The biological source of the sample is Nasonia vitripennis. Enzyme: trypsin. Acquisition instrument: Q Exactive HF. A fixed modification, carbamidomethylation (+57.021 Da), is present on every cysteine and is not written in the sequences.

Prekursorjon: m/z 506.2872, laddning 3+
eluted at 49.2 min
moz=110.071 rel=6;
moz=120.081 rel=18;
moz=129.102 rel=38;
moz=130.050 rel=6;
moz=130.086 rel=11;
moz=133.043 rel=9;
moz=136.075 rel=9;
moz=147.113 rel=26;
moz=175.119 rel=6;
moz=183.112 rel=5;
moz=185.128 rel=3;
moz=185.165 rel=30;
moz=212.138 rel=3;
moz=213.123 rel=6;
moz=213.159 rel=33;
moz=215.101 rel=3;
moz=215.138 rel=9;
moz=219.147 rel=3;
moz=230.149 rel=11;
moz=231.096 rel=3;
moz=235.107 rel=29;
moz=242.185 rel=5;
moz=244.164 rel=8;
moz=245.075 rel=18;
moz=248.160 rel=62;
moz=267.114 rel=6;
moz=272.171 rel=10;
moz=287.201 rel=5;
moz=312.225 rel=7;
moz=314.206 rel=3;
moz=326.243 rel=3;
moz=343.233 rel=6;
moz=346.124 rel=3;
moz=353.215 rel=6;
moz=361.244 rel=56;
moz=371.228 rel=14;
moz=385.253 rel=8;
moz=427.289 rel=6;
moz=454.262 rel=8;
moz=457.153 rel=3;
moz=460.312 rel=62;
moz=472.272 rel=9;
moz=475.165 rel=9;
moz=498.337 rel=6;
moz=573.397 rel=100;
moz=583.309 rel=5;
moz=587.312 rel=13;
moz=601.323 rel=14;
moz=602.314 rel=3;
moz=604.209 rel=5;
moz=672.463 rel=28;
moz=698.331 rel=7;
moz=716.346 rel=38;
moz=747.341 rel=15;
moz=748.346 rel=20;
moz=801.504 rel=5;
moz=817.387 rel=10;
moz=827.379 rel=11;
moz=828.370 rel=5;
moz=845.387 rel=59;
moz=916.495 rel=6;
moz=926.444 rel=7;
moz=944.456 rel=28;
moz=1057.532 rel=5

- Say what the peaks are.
  y1 +K (147.113), y2 +T (248.160), y3 +I (361.244), y4 +V (460.312), y5 +L (573.397), y5 2+ (287.201), y6 +V (672.463), y7 +E (801.504), b2 +KI (242.185), b3 +E (371.228), b4 +T (472.272), b5 +E (601.323), b6 +D (716.346), b7 +E (845.387), b8 +V (944.456), b9 +L (1057.532), y1-H2O (129.102), y1-NH3 (130.086), y2-H2O (230.149), b3-H2O (353.215), b4-H2O (454.262), b5-H2O (583.309), b6-H2O (698.331), b7-H2O (827.379), b8-H2O (926.444), a3 (343.233), a7 (817.387), int(VL-CO) (185.165), int(VL) (213.159), int(IT) (215.138), int(ET) (231.096), int(ED) (245.075), int(VLV) (312.225), int(VIT) (314.206), int(LVI) (326.243), int(TED) (346.124), int(LVIT) (427.289), int(ETED) (475.165)

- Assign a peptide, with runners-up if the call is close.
  KIETEDEVLVITK, probability 99%

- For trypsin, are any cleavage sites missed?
  Missed sites: 1, after K1.

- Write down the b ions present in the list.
  b2, b3, b4, b5, b6, b7, b8 and b9.

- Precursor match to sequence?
  By calculation the m/z is 506.2871, which means an error of +0.1 ppm.